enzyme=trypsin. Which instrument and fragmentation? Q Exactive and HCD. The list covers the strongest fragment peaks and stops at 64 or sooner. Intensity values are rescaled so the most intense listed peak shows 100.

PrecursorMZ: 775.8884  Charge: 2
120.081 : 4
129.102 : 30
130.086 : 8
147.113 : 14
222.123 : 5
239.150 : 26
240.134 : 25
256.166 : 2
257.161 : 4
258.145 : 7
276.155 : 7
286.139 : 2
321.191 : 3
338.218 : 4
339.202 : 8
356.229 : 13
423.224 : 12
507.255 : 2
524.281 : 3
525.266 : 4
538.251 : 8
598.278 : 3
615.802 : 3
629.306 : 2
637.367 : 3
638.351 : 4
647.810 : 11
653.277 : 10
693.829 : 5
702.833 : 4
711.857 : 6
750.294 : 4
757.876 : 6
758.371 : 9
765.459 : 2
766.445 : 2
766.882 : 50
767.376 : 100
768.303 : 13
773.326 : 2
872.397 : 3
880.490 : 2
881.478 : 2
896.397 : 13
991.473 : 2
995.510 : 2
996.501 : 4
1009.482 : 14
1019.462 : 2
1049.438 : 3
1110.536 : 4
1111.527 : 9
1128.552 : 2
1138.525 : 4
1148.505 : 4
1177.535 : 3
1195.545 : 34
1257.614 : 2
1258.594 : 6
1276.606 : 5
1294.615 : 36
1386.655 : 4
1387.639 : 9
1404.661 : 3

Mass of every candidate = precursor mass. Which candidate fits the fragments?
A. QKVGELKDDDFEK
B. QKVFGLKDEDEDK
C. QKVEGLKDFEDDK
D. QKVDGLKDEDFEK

QKVGELKDDDFEK (A).

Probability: 0.99
Labelled peaks: 120.081 -> immonium F, 129.102 -> y1-18, 130.086 -> y1-17, 147.113 -> y1, 239.150 -> b2-18, 240.134 -> b2-17, 257.161 -> b2, 258.145 -> y2-18, 276.155 -> y2, 286.139 -> internal VGE, 338.218 -> b3-18, 339.202 -> b3-17, 356.229 -> b3, 423.224 -> y3, 524.281 -> b5-18, 525.266 -> b5-17, 538.251 -> y4, 598.278 -> y10(2+), 629.306 -> b11-18(2+), 637.367 -> b6-18, 638.351 -> b6-17, 647.810 -> y11(2+), 653.277 -> y5, 693.829 -> b12-18(2+), 702.833 -> b12(2+), 711.857 -> y12(2+), 750.294 -> y6-18, 765.459 -> b7-18, 766.445 -> b7-17, 766.882 -> precursor-18(2+), 767.376 -> precursor-17(2+), 768.303 -> y6, 880.490 -> b8-18, 881.478 -> b8-17, 896.397 -> y7, 991.473 -> y8-18, 995.510 -> b9-18, 996.501 -> b9-17, 1009.482 -> y8, 1110.536 -> b10-18, 1111.527 -> b10-17, 1128.552 -> b10, 1138.525 -> y9, 1177.535 -> y10-18, 1195.545 -> y10, 1257.614 -> b11-18, 1258.594 -> b11-17, 1276.606 -> y11-18, 1294.615 -> y11, 1386.655 -> b12-18, 1387.639 -> b12-17, 1404.661 -> b12